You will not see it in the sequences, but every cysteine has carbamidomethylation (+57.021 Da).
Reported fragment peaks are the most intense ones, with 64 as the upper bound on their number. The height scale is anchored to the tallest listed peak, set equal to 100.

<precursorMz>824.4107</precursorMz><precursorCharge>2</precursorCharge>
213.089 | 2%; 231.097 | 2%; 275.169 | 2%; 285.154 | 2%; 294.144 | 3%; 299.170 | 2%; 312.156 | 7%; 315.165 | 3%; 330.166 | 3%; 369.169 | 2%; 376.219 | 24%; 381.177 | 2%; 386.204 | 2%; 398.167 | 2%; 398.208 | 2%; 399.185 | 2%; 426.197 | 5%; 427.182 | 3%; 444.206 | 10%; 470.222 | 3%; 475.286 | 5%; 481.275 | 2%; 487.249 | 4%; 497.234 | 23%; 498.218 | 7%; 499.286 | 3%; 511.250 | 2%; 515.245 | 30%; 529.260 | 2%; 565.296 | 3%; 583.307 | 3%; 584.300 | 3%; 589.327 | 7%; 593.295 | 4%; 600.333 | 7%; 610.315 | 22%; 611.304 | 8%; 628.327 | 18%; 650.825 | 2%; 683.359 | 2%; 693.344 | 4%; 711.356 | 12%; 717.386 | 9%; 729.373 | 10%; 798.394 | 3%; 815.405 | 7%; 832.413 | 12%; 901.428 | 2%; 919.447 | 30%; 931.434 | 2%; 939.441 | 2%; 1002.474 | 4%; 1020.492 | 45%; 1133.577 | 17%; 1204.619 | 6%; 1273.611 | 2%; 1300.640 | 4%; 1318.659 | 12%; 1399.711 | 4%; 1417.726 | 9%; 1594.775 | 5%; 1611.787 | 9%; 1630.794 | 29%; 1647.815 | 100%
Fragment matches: 213.089 = b_2-H2O | 231.097 = b_2 | 275.169 = y_2 | 285.154 = VNA internal | 299.170 = NAL internal | 312.156 = b_3-H2O | 315.165 = TVN internal | 330.166 = b_3 | 376.219 = y_3 | 386.204 = TVNA internal | 426.197 = b_4-H2O | 427.182 = b_4-NH3 | 444.206 = b_4 | 475.286 = y_4 | 487.249 = a_5 | 497.234 = b_5-H2O | 498.218 = b_5-NH3 | 515.245 = b_5 | 589.327 = y_5 | 600.333 = a_6 | 610.315 = b_6-H2O | 611.304 = b_6-NH3 | 628.327 = b_6 | 650.825 = y_12-H2O^2+ | 717.386 = y_6 | 729.373 = b_7 | 798.394 = b_8-H2O | 815.405 = prec-H2O^2+ | 832.413 = y_7 | 901.428 = y_8-H2O | 919.447 = y_8 | 931.434 = b_9 | 1002.474 = y_9-H2O | 1020.492 = y_9 | 1133.577 = y_10 | 1204.619 = y_11 | 1300.640 = y_12-H2O | 1318.659 = y_12 | 1399.711 = y_13-H2O | 1417.726 = y_13 | 1647.815 = prec
Best candidate: ETVNALTSDQNVTQK 0.99
Modified residues: none; Chemical formula: C67H114N20O28; Calculated monoisotopic mass: 1646.8111 Da; Bond coverage: 12 of 14; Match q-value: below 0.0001; Source protein: Uncharacterized protein (Amuc_1569, B2ULK3); Protein's organism: Akkermansia muciniphila; Measured neutral mass: 1646.807 Da; Residues the ladder does not order: E1-T2, Q14-K15

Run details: The biological material was derived from Akkermansia muciniphila ATCC BAA-835. Cell pellets lysed in 8 M urea, reduced, FASP alkylation and trypsin digestion, C18 ZipTip desalting; nanoElute C18 (25 cm Aurora) separation on a timsTOF Pro in positive DDA-PASEF mode; spectral counting (NSAF) quantification. Conditions of this sample: strain: ATCC BAA-835; treatment: monoculture; medium: BHI base medium; material: cell pellet; time: 24 h. enzyme=trypsin. The measurements were made on timsTOF Pro.